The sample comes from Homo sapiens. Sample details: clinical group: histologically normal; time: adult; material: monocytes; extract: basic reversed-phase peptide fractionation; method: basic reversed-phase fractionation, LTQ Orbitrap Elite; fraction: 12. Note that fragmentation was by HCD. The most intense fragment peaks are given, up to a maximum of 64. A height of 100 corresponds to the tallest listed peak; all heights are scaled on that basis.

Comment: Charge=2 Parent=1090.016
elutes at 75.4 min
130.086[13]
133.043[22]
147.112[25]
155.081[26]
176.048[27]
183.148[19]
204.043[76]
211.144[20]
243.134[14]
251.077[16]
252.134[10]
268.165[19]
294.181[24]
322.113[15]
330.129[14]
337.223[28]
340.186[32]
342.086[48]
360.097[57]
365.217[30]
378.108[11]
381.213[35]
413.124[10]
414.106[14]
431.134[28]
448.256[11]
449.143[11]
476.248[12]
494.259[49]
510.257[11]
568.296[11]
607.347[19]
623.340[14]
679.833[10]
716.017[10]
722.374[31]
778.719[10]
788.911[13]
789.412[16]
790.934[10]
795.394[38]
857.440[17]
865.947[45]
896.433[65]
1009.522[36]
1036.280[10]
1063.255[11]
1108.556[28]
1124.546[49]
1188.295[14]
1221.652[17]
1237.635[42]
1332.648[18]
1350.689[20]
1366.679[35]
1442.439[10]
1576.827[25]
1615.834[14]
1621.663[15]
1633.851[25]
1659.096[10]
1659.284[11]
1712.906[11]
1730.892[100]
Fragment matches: 147.11: y1 +K | 294.18: y2 +F | 381.21: y3 +S | 510.26: y4 +E | 623.34: y5 +L | 795.39: y7 +GD | 896.43: y8 +T | 1009.52: y9 +L | 1124.55: y10 +D | 1237.64: y11 +L | 1366.68: y12 +E | 1576.83: y14 +PL | 788.91: y14(2+) | 1633.85: y15 +G | 1730.89: y16 +P | 865.95: y16(2+) | 204.04: b1 +[Carbamyl]-C[Carbamidomethyl] | 378.11: b3 +SS | 449.14: b4 +A | 130.09: y1-NH3 | 1615.83: y15-H2O | 857.44: y16-NH3(2+) | 360.10: b3-H2O | 431.13: b4-H2O | 176.05: a1 | 155.08: int(PG) | 183.15: int(PL-CO) | 211.14: int(PL) | 243.13: int(LE) | 252.13: int(PGP) | 268.17: int(GPL) | 340.19: int(PLE) | 365.22: int(PGPL) | 494.26: int(PGPLE) | 568.30: int(PLELD) | 607.35: int(PGPLEL) | 133.04: immonium C(cam) | 789.41: y14(2+) M+1
Rank 1: [Carbamyl]-C[Carbamidomethyl]SSAPGPLELDLTGDLESFK (firm, 99%)
Calculated monoisotopic mass: 2178.0151 Da; Matched intensity: 73%; Cleavages seen: 16 of 19; Species: Homo sapiens; Observed mass: 2178.017 Da